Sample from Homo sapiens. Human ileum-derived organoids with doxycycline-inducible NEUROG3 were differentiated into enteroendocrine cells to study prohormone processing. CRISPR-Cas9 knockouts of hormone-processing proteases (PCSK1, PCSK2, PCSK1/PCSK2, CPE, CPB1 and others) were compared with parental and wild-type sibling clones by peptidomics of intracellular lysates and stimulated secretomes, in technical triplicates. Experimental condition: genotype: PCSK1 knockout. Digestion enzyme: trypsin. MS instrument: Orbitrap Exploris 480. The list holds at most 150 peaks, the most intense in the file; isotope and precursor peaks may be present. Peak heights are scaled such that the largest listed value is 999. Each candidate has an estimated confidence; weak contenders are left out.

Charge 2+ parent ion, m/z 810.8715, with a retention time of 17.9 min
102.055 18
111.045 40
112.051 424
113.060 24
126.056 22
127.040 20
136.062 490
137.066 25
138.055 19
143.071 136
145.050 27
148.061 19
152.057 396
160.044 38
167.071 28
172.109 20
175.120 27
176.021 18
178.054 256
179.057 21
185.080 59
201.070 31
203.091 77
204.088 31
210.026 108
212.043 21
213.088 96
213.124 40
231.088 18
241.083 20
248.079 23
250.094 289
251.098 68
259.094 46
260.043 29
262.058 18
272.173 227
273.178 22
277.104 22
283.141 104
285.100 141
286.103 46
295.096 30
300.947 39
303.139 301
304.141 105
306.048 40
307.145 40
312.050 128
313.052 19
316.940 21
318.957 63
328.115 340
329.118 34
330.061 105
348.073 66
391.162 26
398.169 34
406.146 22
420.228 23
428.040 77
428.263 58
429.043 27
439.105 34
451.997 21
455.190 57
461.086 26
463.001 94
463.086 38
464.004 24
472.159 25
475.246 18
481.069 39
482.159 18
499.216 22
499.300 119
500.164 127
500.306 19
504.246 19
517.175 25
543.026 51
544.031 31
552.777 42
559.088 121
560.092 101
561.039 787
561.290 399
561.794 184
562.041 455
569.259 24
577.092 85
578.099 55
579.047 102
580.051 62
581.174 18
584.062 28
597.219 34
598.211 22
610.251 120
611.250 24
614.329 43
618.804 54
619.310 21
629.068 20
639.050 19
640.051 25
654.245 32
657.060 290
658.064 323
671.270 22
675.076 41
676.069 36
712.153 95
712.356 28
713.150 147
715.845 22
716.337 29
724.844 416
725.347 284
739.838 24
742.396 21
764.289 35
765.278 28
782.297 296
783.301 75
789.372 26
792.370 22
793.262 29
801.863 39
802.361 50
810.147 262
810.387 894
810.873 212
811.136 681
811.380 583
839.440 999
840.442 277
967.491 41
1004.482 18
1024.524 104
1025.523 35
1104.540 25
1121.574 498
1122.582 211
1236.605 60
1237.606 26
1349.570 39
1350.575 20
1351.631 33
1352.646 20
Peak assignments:
- 839.440: y8
- 1121.574: y11
- 724.844: y14++
- 561.290: y11++
- 328.115: internal DPD
- 782.297: b8
- 725.347: y14++ iso1
- 840.442: y8 iso1
- 272.173: y2
- 810.873: precursor++
- 1122.582: y11 iso1
- 561.794: y11++ iso1
- 500.164: b5
- 610.251: internal PDDPGQ
- 499.300: y5
- 1024.524: y10
- 283.141: internal PGQ
- 783.301: b8 iso1
- 1236.605: y12
- 428.263: y4
- 618.804: y12++
- 802.361: precursor-NH3++
- 614.329: y6
- 552.777: y11-NH3++
- 967.491: y9
- 801.863: precursor-H2O++
- 1349.570: b14
- 1025.523: y10 iso1
- 764.289: b8-H2O
- 398.169: internal DPGQ
- 597.219: b6
- 329.118: internal DPD iso1
- 1351.631: y13
- 654.245: b7
- 716.337: y14-NH3++
- 765.278: b8-NH3
- 175.120: y1
- 1237.606: y12 iso1
- 1104.540: y11-NH3
- 611.250: internal PDDPGQ iso1
- 420.228: y8++
- 715.845: y14-H2O++
- 273.178: y2 iso1
- 742.396: y7
- 619.310: y12++ iso1
- 1350.575: b14 iso1
- 1352.646: y13 iso1
- 504.246: y10-NH3++
- 500.306: y5 iso1
- 475.246: y9-H2O++
- 482.159: b5-H2O
Interpretation: GDPDDPGQPQDAGVPR - 0.99
Calculated mass: 1619.7176 Da
Bonds covered: 13 of 15
Protein match: Retinoic acid receptor responder protein 1 (RARRES1, P49788)
Protein's organism: Homo sapiens
Measured neutral mass: 1619.728 Da
Peptide ends: one end was not made by the enzyme
Residues the ladder does not order: G1-D2, G13-V14